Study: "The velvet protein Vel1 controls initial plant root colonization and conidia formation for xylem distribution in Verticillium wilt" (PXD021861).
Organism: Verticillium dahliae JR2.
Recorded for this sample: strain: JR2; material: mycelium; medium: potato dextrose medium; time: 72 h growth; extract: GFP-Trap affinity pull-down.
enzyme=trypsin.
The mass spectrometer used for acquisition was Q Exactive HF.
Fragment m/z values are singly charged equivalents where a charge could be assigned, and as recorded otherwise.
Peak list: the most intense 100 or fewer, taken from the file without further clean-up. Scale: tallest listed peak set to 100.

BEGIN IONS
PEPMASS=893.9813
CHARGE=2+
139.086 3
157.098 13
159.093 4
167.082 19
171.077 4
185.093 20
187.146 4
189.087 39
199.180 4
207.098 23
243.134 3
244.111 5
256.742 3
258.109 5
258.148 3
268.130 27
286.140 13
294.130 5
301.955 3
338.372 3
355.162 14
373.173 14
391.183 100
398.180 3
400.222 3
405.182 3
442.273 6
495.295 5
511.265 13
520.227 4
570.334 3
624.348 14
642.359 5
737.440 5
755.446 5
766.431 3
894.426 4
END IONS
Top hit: LIGWATIAAGVTLEPSTS
Reliability: 90%
Molecular formula: C81H131N19O26 | Theoretical neutral mass: 1785.9513 Da | From protein: Eukaryotic translation initiation factor 2 subunit gamma (BJF96_g4736, A0A2J8CYL5) | Residues: 493-510 | Measured neutral mass: 1785.948 Da | Order taken from the database: L1-T6, A8-L13, T17-S18
Ions assigned: y2 at 207.098; y3 at 294.130; y4 at 391.183; y5 at 520.227; b6 at 642.359; b7 at 755.446; y2-H2O at 189.087; y4-H2O at 373.173; b6-H2O at 624.348; b7-H2O at 737.440; a2 at 199.180; int(GV) at 157.098; int(PS-H2O) at 167.082; int(PS) at 185.093; int(LE) at 243.134; int(GW) at 244.111; int(PST-H2O) at 268.130; int(PST) at 286.140; imm(W) at 159.093